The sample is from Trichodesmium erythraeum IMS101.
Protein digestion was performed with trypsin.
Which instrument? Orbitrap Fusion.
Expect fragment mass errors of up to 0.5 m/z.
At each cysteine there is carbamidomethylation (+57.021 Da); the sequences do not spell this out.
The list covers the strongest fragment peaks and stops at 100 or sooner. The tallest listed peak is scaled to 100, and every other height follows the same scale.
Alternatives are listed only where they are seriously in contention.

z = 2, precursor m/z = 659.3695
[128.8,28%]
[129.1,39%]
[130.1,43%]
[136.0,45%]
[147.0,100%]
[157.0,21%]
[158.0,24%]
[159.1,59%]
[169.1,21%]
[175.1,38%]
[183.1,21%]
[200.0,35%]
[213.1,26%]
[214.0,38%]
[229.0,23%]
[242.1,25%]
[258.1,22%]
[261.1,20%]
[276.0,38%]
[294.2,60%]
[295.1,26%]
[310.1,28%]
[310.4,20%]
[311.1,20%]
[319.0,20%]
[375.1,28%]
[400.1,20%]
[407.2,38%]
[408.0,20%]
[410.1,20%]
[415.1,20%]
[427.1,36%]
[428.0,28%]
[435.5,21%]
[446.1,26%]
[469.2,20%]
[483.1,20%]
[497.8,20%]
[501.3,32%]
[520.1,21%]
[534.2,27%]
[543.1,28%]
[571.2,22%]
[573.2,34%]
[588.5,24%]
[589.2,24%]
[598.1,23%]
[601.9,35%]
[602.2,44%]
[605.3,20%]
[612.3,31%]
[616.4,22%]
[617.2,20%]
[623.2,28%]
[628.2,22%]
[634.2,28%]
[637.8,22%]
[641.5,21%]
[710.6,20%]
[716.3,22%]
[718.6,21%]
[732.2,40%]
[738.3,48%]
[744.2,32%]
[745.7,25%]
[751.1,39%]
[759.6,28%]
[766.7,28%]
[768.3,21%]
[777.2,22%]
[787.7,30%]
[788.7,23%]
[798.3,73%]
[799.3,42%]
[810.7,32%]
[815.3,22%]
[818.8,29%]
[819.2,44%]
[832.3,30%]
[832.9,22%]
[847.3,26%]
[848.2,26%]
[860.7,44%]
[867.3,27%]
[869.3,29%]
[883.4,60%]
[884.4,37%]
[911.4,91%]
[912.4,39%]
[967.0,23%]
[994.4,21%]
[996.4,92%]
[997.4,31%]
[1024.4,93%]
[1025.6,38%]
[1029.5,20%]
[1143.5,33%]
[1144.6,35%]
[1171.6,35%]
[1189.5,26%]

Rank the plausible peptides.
{"DSWGRPVLLFK": 0.99}

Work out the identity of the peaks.
129.1 (y(1)-H2O) | 147.0 (y(1)) | 159.1 (Imm-W) | 175.1 (a(2)) | 276.0 (y(2)-H2O) | 294.2 (y(2)) | 310.4 (y(5)^2) | 407.2 (y(3)) | 446.1 (b(4)) | 520.1 (y(4)) | 601.9 (y(10)^2) | 602.2 (b(5)) | 716.3 (y(6)) | 798.3 (b(7)) | 799.3 (b(7)+i) | 911.4 (b(8)) | 912.4 (b(8)+i) | 1024.4 (b(9)) | 1025.6 (b(9)+i) | 1171.6 (b(10))

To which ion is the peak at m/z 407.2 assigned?
mz=407.2; ion=y(3); description=the last 3 residues (LFK), charge 1+

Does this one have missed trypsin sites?
No, none.

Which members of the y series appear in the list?
y1, y2, y3, y4, y5, y6 and y10.

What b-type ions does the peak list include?
b4, b5, b7, b8, b9 and b10.